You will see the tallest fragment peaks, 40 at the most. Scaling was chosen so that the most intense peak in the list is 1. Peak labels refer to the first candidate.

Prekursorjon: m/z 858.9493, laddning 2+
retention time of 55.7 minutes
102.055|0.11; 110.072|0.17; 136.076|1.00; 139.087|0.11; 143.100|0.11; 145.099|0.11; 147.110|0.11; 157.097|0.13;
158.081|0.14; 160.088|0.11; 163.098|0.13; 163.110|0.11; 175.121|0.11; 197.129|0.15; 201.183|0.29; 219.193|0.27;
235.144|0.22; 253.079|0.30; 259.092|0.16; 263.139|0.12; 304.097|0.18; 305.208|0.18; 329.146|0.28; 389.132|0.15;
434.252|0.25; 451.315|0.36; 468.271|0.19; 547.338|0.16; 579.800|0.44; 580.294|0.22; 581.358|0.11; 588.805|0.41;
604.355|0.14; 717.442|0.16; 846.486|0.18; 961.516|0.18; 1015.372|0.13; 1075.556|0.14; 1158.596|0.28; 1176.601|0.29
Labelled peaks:
y2+ +YF 329.146
b1+ +[iTRAQ8plex]-E 434.252
b2+ +L 547.338
b3+ +G 604.355
b4+ +L 717.442
b5+ +E 846.486
b6+ +D 961.516
b7+ +N 1075.556
b8+ +T 1176.601
b8-H2O+ 1158.596
immonium E 102.055
immonium Y 136.076
Peptide candidates:
  [iTRAQ8plex]-ELGLEDNTIVYF 99%
Elemental formula: C72[13C]7H121N16[15N]O25
Share of listed intensity explained: 38%
Bond coverage: 9 of 11
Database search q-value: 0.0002
Species: Penaeus vannamei
Measured neutral mass: 1715.884 Da
Cleavage: one end was not made by the enzyme

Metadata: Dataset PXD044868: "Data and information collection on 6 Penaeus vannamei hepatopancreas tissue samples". The sample was taken from Penaeus vannamei. Sample details: material: hepatopancreas; treatment: white spot syndrome virus infection; time: 12 h post infection. The digest was prepared with trypsin. MS instrument: Q Exactive HF.